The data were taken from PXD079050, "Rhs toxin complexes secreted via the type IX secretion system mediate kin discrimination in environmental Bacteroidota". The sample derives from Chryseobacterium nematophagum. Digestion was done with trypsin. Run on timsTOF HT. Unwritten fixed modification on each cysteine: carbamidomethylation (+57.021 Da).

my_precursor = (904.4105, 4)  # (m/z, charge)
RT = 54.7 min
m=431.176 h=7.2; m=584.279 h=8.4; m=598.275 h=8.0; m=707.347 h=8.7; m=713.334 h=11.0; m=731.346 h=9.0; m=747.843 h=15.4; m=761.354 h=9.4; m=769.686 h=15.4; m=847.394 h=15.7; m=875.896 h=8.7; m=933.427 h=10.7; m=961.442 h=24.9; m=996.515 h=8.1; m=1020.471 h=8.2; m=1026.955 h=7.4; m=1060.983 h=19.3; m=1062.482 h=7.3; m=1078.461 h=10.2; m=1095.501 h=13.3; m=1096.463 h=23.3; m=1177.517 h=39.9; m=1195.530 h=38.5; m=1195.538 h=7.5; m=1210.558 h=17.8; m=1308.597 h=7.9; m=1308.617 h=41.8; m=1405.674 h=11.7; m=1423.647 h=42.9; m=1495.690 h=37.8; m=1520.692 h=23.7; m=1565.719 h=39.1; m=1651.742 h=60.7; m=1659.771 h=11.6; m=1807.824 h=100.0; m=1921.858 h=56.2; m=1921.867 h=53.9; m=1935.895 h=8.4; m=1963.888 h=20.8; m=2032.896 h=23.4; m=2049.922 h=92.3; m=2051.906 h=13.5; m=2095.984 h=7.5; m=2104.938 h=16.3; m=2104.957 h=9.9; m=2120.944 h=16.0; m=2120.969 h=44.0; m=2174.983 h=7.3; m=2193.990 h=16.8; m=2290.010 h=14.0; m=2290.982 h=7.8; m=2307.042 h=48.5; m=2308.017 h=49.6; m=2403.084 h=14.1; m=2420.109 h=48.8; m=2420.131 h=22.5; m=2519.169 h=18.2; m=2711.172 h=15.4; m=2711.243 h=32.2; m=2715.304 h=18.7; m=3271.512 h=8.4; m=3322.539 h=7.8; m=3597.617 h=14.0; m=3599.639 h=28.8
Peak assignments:
1405.67  y13
1520.69  y14
1651.74  y15
875.90  y16 2+
584.28  y16 3+
1921.87  y18
961.44  y18 2+
2049.92  y19
2120.97  y20
1060.98  y20 2+
731.35  y21 3+
2307.04  y22
769.69  y22 3+
2420.11  y23
1210.56  y23 2+
2519.17  y24
3271.51  y30
431.18  b4
1096.46  b9
1195.53  b10
598.28  b10 2+
1308.62  b11
1423.65  b12
747.84  b13 2+
1565.72  b14
847.39  b15 2+
1807.82  b16
1963.89  b18
2032.90  y19-NH3
2174.98  y21-NH3
2290.01  y22-NH3
2403.08  y23-NH3
1078.46  b9-H2O
1177.52  b10-H2O
ID: DDLSKFECTVIDAAQNGVMDSSSRPNADDSTLR
Assignment confidence: 90%
Calculated mass: 3613.6261 Da
Mass error: -3.6 ppm
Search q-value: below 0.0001
Precursor neutral mass: 3613.613 Da
Residues the ladder does not order: D1-L3, K5-T9, S21-R33